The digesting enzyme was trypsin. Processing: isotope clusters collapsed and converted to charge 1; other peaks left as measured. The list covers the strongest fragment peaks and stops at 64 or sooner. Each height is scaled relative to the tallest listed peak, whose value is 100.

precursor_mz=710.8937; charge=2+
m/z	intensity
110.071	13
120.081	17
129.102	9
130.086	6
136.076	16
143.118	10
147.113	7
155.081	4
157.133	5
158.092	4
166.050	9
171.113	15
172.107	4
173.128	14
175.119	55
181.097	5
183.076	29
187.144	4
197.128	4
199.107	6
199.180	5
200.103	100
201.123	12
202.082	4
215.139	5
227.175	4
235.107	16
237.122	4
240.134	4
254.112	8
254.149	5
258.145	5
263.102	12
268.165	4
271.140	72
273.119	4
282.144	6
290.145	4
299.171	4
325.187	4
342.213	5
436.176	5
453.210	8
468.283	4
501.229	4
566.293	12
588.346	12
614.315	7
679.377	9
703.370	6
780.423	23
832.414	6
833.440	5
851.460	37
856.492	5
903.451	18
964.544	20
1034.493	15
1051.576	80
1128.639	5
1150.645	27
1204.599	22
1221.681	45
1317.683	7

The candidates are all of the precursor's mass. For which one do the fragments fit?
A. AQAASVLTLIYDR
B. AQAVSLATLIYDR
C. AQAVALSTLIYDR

B, sequence AQAVSLATLIYDR. Matched b and y ions stand at 10 for A, 13 for B and 11 for C.

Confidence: very strong
Peak identities: 136.076 = imm(Y) | 143.118 = int(AV-CO) | 158.092 = y1-NH3 | 171.113 = int(AV) | 172.107 = a2 | 173.128 = int(SL-CO) | 175.119 = y1 | 183.076 = b2-NH3 | 187.144 = int(TL-CO) | 197.128 = int(TL-H2O) | 199.180 = int(LI-CO) | 200.103 = b2 | 201.123 = int(SL) | 215.139 = int(TL) | 227.175 = int(LI) | 240.134 = int(AVS-H2O) | 254.112 = b3-NH3 | 258.145 = int(AVS) | 271.140 = b3 | 273.119 = y2-NH3 | 290.145 = y2 | 299.171 = int(QAV) | 453.210 = y3 | 566.293 = y4 | 679.377 = y5 | 780.423 = y6 | 851.460 = y7 | 964.544 = y8 | 1051.576 = y9 | 1150.645 = y10 | 1221.681 = y11